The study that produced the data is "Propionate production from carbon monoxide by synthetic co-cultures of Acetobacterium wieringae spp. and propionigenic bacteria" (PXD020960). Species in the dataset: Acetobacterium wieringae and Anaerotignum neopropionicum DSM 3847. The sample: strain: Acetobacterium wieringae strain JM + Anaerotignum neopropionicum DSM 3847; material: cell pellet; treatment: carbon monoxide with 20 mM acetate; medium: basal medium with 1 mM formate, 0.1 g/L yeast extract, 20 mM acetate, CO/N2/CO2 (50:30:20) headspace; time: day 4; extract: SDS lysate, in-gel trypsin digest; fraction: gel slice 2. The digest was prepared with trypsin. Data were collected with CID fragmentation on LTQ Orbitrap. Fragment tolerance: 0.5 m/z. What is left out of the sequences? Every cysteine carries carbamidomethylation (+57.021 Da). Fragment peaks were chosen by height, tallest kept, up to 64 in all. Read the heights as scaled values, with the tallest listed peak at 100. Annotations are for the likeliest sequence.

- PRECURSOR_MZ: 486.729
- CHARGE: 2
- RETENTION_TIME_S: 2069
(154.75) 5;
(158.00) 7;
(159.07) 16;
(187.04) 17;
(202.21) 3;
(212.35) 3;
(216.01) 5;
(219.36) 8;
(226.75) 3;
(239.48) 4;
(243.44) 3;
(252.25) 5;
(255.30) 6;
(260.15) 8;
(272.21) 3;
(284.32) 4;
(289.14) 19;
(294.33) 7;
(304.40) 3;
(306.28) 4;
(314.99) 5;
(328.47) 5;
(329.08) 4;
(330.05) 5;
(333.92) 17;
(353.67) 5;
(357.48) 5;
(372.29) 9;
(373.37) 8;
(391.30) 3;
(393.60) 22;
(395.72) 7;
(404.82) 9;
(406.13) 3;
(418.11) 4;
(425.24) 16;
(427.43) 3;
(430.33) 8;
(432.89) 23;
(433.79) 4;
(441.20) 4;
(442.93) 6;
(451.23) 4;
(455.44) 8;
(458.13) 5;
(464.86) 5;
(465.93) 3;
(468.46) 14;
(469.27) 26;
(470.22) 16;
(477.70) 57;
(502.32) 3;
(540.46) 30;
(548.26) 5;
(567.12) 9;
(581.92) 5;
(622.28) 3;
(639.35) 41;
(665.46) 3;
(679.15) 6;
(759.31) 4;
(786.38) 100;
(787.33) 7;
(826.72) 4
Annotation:
m/z 294.33: y2
m/z 425.24: y3
m/z 540.46: y4
m/z 639.35: y5
m/z 786.38: y6
m/z 393.60: y6²⁺
m/z 187.04: b2
m/z 333.92: b3
m/z 548.26: b5
m/z 679.15: b6
m/z 622.28: y5-NH3
m/z 159.07: a2
m/z 306.28: a3
m/z 477.70: precursor-H2O²⁺
m/z 787.33: y6 iso1
Top candidate: GEFVDMFK (almost certain)
Molecular formula: C45H65N9O13S; Monoisotopic mass: 971.4423 Da; Explained intensity: 52%; Bonds covered: 5 of 7; Species: Acetobacterium wieringae; Precursor neutral mass: 971.443 Da; Order not shown by the fragments: G1-E2, F7-K8